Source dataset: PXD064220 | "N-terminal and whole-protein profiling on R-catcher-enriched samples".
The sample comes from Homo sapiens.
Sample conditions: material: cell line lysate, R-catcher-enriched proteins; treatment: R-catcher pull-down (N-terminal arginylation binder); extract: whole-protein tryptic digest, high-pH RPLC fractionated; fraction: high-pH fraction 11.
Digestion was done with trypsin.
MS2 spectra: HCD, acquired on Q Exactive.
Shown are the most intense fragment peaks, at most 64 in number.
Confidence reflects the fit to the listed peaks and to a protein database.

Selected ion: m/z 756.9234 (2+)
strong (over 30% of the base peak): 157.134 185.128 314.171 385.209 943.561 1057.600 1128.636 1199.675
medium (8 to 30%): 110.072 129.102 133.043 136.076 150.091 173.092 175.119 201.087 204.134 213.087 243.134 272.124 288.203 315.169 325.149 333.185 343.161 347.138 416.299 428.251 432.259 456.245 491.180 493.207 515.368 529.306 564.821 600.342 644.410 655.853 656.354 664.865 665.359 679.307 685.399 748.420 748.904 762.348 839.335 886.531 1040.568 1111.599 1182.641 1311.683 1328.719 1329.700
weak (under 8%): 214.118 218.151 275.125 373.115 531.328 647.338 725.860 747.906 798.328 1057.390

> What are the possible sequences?
ALEAANGELEVKIR
Confidence: high, 99%

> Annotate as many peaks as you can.
157.13,a2
173.09,int EA-CO
175.12,y1
185.13,b2
201.09,int EA
243.13,int LE
272.12,int EAA
288.20,y2
314.17,b3
385.21,b4
416.30,y3
428.25,a5
456.25,b5
515.37,y4
529.31,y9^2
564.82,y10^2
600.34,y11^2
644.41,y5
655.85,y12-H2O^2
656.35,y12-NH3^2
664.87,y12^2
886.53,y7
943.56,y8
1040.57,y9-NH3
1057.60,y9
1111.60,y10-NH3
1128.64,y10
1182.64,y11-NH3
1199.68,y11
1311.68,y12-NH3
1328.72,y12

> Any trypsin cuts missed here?
Missed cleavages: 1; C-terminal to K12.

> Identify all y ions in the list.
y1, y2, y3, y4, y5, y7, y8, y9, y10, y11 and y12.

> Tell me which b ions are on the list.
b2, b3, b4 and b5.

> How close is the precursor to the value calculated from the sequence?
Error in ppm: +1.0 (calculated m/z 756.9227).